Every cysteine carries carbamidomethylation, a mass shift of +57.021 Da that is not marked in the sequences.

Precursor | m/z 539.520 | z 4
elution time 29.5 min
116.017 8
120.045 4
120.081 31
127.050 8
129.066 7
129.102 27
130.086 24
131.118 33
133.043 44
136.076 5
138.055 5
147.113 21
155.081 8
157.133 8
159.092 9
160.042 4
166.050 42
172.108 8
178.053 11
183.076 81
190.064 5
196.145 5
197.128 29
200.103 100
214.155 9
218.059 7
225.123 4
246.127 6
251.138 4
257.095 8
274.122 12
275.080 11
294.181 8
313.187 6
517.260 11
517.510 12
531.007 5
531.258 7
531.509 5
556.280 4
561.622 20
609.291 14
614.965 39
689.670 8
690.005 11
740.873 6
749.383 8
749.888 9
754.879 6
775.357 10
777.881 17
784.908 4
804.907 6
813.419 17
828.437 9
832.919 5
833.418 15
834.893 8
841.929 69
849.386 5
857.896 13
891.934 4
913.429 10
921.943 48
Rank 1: AQICGGAWRNNVYRTNFK
Chance of being right: 99%
Close rivals: -
Mods: only the fixed ones | Molecular formula: C94H143N31O26S | Calculated monoisotopic mass: 2154.0541 Da | Backbone bonds with an ion: 9 of 17 | Neutral mass: 2154.051 Da | Order taken from the database: A1-Q2, W8-V12, Y13-N16
Fragment ions:
| m/z | ion |
|---|---|
| 120.08 | Imm-F |
| 129.07 | int(GA) |
| 129.10 | y1-18 |
| 130.09 | y1-17 |
| 133.04 | Imm-C(cam) |
| 136.08 | Imm-Y |
| 147.11 | y1 |
| 159.09 | Imm-W |
| 172.11 | a2 |
| 183.08 | b2-17 |
| 190.06 | int(CG-28) |
| 200.10 | b2 |
| 218.06 | int(CG) |
| 246.13 | int(IC-28) |
| 274.12 | int(IC) |
| 275.08 | int(CGG) |
| 294.18 | y2 |
| 313.19 | b3 |
| 561.62 | y14^3 |
| 614.97 | y15^3 |
| 740.87 | y11-17^2 |
| 749.38 | y11^2 |
| 749.89 | y11^2+i |
| 784.91 | y12^2 |
| 804.91 | y13-17^2 |
| 813.42 | y13^2 |
| 828.44 | y6 |
| 832.92 | y14-18^2 |
| 833.42 | y14-17^2 |
| 841.93 | y14^2 |
| 913.43 | y15-17^2 |
| 921.94 | y15^2 |

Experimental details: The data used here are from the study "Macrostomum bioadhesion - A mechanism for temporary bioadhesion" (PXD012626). This one is from Macrostomum lignano. Conditions of this sample: strain: DV1; material: adhesive footprints. The proteins had been digested by trypsin. The fragmentation method was HCD, and the measurements were made on Q Exactive.